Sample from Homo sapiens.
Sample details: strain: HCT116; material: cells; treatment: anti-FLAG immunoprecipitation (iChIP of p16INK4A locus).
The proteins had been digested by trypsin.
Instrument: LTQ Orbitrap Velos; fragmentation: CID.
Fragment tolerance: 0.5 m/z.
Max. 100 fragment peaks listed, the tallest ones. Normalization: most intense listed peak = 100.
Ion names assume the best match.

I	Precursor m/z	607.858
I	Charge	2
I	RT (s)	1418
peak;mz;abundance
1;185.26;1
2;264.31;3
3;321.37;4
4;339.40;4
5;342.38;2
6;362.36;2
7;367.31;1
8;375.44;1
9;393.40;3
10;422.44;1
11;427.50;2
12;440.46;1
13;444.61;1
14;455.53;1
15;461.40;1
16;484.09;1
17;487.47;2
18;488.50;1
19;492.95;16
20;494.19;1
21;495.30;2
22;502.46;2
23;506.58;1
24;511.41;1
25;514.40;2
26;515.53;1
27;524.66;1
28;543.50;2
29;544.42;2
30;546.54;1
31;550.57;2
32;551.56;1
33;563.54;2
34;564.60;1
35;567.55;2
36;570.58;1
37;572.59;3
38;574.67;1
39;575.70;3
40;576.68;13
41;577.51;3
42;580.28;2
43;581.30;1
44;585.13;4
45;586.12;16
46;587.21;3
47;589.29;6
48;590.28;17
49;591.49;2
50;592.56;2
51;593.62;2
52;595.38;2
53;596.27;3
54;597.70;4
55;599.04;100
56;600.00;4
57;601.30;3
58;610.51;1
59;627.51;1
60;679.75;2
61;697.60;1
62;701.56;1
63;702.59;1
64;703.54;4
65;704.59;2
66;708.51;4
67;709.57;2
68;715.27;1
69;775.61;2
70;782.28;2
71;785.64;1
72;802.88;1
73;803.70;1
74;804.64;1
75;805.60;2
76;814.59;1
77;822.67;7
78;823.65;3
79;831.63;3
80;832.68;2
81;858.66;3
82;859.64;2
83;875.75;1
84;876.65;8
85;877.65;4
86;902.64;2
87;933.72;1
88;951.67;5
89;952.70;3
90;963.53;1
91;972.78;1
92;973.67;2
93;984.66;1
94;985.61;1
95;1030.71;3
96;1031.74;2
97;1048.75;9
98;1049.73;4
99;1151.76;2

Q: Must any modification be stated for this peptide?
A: Yes. Modification entry: a heavy SILAC label on R1 and a heavy SILAC label on R11.

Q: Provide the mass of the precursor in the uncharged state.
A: 1213.701 Da, i.e. (m/z − 1.00728) × 2.

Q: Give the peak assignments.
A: {"599.04": "p-H2O^2", "1048.75": "y10", "876.65": "b8", "822.67": "y8", "951.67": "y9", "1049.73": "y10 13C", "321.37": "y3-H2O", "877.65": "b8 13C", "339.40": "y3", "393.40": "b3", "264.31": "b2", "858.66": "b8-H2O", "952.70": "y9 13C", "823.65": "y8 13C", "973.67": "b9", "775.61": "b7", "805.60": "y8-NH3"}

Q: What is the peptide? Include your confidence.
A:
1. R(+10)PEIVVATPGR(+10) - very high, 99%

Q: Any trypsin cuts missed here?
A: Count: 0.

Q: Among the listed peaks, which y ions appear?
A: y3, y8, y9 and y10.